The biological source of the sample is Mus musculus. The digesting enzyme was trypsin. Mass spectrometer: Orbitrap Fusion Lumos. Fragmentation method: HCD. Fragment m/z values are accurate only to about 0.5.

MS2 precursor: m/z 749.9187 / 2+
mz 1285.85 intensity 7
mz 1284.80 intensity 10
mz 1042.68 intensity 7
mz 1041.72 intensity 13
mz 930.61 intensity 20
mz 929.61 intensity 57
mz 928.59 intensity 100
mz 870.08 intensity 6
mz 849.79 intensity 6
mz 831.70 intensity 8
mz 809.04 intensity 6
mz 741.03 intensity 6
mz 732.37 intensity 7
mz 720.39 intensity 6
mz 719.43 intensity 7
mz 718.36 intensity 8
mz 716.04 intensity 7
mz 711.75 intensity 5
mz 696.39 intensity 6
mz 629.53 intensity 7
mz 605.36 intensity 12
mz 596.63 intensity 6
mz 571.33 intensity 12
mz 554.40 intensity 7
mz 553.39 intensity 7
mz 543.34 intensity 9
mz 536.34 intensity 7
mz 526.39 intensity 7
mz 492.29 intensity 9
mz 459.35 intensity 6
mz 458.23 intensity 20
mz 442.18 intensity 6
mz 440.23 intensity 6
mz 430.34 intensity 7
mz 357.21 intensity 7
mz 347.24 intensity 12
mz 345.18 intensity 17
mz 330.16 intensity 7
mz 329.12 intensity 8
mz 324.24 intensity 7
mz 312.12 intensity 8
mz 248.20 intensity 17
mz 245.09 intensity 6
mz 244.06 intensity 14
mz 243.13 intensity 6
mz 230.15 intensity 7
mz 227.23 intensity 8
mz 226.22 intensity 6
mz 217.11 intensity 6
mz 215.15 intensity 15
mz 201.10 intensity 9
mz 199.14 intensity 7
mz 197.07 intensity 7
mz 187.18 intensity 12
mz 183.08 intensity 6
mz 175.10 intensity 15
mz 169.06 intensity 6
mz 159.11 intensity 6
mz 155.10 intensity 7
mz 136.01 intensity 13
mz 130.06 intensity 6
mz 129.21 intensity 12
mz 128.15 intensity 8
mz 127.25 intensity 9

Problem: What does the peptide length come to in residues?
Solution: The peptide is 13 residues long.

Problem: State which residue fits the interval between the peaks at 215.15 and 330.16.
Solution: The difference is 115.01, which corresponds to aspartate (D), residue mass 115.03.

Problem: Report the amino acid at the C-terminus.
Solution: Arginine [R].

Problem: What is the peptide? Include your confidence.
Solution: LTDQLPLIIVCDR
Assignment confidence: very high

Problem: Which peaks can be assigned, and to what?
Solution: 175.10 = y1 | 492.29 = y4 | 605.36 = y5 | 718.36 = y6 | 928.59 = y8 | 1041.72 = y9 | 1284.80 = y11 | 215.15 = b2 | 330.16 = b3 | 458.23 = b4 | 571.33 = b5 | 197.07 = b2-H2O | 312.12 = b3-H2O | 440.23 = b4-H2O | 553.39 = b5-H2O | 187.18 = a2 | 430.34 = a4 | 543.34 = a5 | 741.03 = parent-H2O++ | 459.35 = b4 iso1 | 929.61 = y8 iso1 | 1042.68 = y9 iso1 | 1285.85 = y11 iso1

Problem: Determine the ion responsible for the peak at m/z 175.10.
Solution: m/z 175.10 is due to y1, that is, the last residue (R), charge 1+.

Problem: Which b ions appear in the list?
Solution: b2, b3, b4 and b5.

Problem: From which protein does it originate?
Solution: Clathrin heavy chain 1 (Cltc, Q68FD5), residues 768 to 780 (shared; other genes: 1).

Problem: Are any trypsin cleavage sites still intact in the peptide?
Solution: No, none.